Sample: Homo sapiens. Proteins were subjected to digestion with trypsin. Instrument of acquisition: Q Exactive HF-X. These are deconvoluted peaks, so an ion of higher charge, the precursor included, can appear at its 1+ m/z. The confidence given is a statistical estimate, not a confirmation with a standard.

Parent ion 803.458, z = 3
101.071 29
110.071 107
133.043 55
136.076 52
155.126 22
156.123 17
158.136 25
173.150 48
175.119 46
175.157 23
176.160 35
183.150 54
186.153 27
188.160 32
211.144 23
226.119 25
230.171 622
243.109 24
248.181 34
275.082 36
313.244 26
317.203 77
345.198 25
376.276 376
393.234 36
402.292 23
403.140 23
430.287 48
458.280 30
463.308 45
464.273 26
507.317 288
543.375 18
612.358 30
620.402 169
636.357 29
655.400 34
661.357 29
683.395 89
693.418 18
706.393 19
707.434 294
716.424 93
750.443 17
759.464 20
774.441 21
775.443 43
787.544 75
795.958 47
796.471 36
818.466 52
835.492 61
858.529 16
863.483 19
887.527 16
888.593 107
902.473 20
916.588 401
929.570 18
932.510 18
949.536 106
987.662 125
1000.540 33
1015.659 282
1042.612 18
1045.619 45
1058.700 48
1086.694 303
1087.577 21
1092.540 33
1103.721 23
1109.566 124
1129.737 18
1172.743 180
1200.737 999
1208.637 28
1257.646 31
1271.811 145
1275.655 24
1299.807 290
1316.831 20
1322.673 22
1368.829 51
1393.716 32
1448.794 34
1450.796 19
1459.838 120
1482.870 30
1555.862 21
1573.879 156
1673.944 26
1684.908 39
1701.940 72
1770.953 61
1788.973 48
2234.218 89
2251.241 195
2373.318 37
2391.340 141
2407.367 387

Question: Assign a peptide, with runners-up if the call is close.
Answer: (tmt)-SIK(tmt)EVANVC(cam)NQSLMK(tmt), probability 99%

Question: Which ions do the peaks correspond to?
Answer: 101.071 imm. Q | 133.043 imm. C(cam) | 230.171 cleaved tag | 243.109 int(NQ) | 275.082 int(C(cam)N) | 317.203 b1 | 376.276 y1 | 402.292 a2 | 403.140 int(C(cam)NQ) | 430.287 b2 | 507.317 y2 | 620.402 y3 | 707.434 y4 | 787.544 b3 | 818.466 y5-NH3 | 835.492 y5 | 888.593 a4 | 916.588 b4 | 932.510 y6-NH3 | 949.536 y6 | 987.662 a5 | 1015.659 b5 | 1058.700 a6 | 1086.694 b6 | 1092.540 y7-NH3 | 1109.566 y7 | 1172.743 a7 | 1200.737 b7 | 1208.637 y8 | 1271.811 a8 | 1299.807 b8 | 1322.673 y9 | 1393.716 y10 | 1459.838 b9 | 1555.862 b10-H2O | 1573.879 b10 | 1673.944 a11 | 1684.908 b11-NH3 | 1701.940 b11 | 1770.953 b12-H2O | 1788.973 b12